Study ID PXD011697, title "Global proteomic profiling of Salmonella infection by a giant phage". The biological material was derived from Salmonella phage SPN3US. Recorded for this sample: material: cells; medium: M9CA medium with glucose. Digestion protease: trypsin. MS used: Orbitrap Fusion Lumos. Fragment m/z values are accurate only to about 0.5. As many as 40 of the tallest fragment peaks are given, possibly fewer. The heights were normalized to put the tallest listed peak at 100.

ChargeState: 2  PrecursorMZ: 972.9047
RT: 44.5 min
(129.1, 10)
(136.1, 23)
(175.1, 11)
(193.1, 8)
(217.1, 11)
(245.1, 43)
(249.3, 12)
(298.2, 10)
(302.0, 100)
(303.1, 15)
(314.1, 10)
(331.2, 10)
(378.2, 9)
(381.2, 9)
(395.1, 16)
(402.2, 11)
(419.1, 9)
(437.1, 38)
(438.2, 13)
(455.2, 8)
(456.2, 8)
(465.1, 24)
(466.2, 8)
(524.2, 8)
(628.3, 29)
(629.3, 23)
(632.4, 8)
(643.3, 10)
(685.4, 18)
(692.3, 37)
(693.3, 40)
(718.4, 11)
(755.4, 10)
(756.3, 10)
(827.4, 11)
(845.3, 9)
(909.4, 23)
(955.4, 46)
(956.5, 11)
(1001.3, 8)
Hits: {"DEGYISDTGDAEPAETM[Oxidation]K": 0.90}
PTMs: oxidation on M17 | Mass error: +0.3 ppm | Order not fixed by the main ion series: D1-E2, I5-E12, P13-A14, T16-K18
What each peak is:
mz,ion
395.1,y3+
524.2,y4+
692.3,y6+
245.1,b2+
302.0,b3+
465.1,b4+
129.1,y1-H2O+
378.2,y3-NH3+
217.1,a2+
437.1,a4+
136.1,immonium Y
466.2,b4+ 13C